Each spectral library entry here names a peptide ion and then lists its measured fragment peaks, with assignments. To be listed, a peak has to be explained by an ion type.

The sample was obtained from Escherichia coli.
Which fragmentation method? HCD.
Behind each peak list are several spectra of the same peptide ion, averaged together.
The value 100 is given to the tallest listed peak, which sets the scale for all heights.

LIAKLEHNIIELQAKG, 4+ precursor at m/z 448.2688
186.125 Th, 14 <y2-H2O>; 199.182 Th, 75 <a2>; 204.136 Th, 27 <y2>; 227.177 Th, 32 <b2>
275.174 Th, 29 <y3>; 385.223 Th, 18 <y4-H2O>; 386.206 Th, 35 <y4-NH3>; 460.275 Th, 100 <b8^2+>
516.321 Th, 14 <y5>; 516.818 Th, 28 <b9^2+>; 627.347 Th, 12 <y6-H2O>; 645.362 Th, 15 <y6>
Certainty: 99%

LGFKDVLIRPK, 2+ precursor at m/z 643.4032
120.081 Th, 64 <imm F>; 129.102 Th, 100 <y1-H2O>; 130.086 Th, 5 <y1-NH3>; 143.118 Th, 6 <a2>
147.113 Th, 9 <y1>; 171.113 Th, 11 <b2>; 244.165 Th, 14 <y2>; 276.171 Th, 15 <internal FK>
318.181 Th, 4 <b3>; 400.268 Th, 14 <y3>; 446.275 Th, 4 <b4>; 484.816 Th, 21 <y8^2+>
513.351 Th, 15 <y4>; 521.824 Th, 8 <b9^2+>; 543.293 Th, 5 <b5-H2O>; 558.350 Th, 14 <y9^2+>
561.301 Th, 11 <b5>; 586.861 Th, 20 <y10^2+>; 626.435 Th, 27 <y5>; 634.400 Th, 6 <p-H2O^2+>
634.897 Th, 6 <p-H2O^2+ isotope>; 660.372 Th, 8 <b6>; 725.502 Th, 27 <y6>; 773.456 Th, 6 <b7>
840.530 Th, 65 <y7>; 886.543 Th, 4 <b8>; 968.625 Th, 15 <y8>; 1042.643 Th, 6 <b9>
Certainty: 99%

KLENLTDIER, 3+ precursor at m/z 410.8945
86.097 Th, 100 <imm L/I>; 88.040 Th, 3 <imm D>; 102.055 Th, 7 <imm E>; 112.087 Th, 3 <imm R-NH3>
158.092 Th, 6 <y1-NH3>; 175.119 Th, 34 <y1>; 286.149 Th, 3 <y2-H2O>; 304.161 Th, 9 <y2>
417.246 Th, 15 <y3>; 468.246 Th, 12 <b4-NH3>; 485.273 Th, 7 <b4>; 532.273 Th, 23 <y4>
581.330 Th, 4 <b5-NH3>; 598.358 Th, 5 <b5>; 633.321 Th, 8 <y5>
Certainty: 99%